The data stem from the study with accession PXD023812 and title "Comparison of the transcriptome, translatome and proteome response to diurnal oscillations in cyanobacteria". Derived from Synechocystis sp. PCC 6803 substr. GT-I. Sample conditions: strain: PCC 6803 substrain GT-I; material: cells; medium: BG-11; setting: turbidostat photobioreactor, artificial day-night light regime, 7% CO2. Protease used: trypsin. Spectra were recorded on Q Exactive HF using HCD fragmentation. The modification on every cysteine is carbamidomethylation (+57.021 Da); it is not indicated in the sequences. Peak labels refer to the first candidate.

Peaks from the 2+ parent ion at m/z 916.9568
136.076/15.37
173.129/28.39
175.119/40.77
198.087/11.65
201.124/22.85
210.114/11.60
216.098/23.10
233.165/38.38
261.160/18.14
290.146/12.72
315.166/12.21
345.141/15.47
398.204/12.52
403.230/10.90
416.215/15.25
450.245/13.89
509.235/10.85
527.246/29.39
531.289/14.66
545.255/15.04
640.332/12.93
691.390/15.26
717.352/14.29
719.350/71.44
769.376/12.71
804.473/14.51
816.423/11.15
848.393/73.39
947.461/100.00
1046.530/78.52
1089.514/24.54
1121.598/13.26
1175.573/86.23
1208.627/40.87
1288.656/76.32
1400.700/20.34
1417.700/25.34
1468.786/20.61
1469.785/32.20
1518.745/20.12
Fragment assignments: 175.119 (y1); 290.146 (y2); 403.230 (y3); 531.289 (y4); 719.350 (y6); 848.393 (y7); 947.461 (y8); 1046.530 (y9); 1175.573 (y10); 1288.656 (y11); 1417.700 (y12); 1518.745 (y13); 201.124 (b2); 315.166 (b3); 416.215 (b4); 545.255 (b5); 398.204 (b4-H2O); 527.246 (b5-H2O); 640.332 (b6-H2O); 769.376 (b7-H2O); 173.129 (a2); 198.087 (int NT-H2O); 216.098 (int NT); 345.141 (int NTE)
Leading candidate: SLNTELEVVEGMQIDR, 99%
Calculated mass: 1831.8986 Da
Precursor error: +0.3 ppm
Explained intensity: 72%
Backbone bonds with an ion: 13 of 15
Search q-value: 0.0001
Species: Synechocystis sp.